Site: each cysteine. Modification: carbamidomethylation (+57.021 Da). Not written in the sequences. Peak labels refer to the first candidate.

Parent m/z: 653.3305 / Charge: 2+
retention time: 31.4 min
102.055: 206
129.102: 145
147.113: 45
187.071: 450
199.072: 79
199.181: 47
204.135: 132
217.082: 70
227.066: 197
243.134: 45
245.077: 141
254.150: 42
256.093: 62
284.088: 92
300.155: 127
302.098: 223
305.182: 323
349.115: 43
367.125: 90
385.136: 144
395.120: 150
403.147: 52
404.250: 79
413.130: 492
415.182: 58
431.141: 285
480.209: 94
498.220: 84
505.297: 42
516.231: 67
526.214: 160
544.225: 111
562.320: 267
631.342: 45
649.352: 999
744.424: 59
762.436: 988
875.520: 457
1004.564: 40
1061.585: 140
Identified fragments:
147.113 y1 +K
204.135 y2 +G
305.182 y3 +T
404.250 y4 +V
505.297 y5 +T
562.320 y6 +G
649.352 y7 +S
762.436 y8 +I
875.520 y9 +I
1004.564 y10 +E
1061.585 y11 +G
245.077 b2 +ED
302.098 b3 +G
431.141 b4 +E
544.225 b5 +I
129.102 y1-H2O
631.342 y7-H2O
744.424 y8-H2O
227.066 b2-H2O
284.088 b3-H2O
413.130 b4-H2O
526.214 b5-H2O
102.055 a1
217.082 a2
403.147 a4
516.231 a5
187.071 internal-GE
243.134 internal-EI
300.155 internal-GEI
415.182 internal-DGEI
Likeliest peptide: EDGEIISGTVTGK
Match confidence: very high, 99%
Molecular formula: C54H92N14O23; Calculated monoisotopic mass: 1304.6460 Da; Precursor mass error: +0.4 ppm; Share of listed intensity explained: 89%; Bonds covered: 11 of 12; Source protein: 30S ribosomal protein S1 (rpsA, Q0KDH6); Location: 108-120; Order not fixed by the main ion series: E1-D2

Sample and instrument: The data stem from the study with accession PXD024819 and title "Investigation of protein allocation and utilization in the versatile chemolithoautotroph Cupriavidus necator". Source species: Cupriavidus necator H16. Recorded for this sample: strain: H16 (DSM 428); genome: GCA_000009285.2; material: whole cells; setting: chemostat steady state; medium: minimal medium, ammonium limitation (fructose carbon source); dilution rate: 0.20 per hour. The peptides come from proteins digested with trypsin. Tandem mass spectra were obtained on Q Exactive HF by means of HCD fragmentation.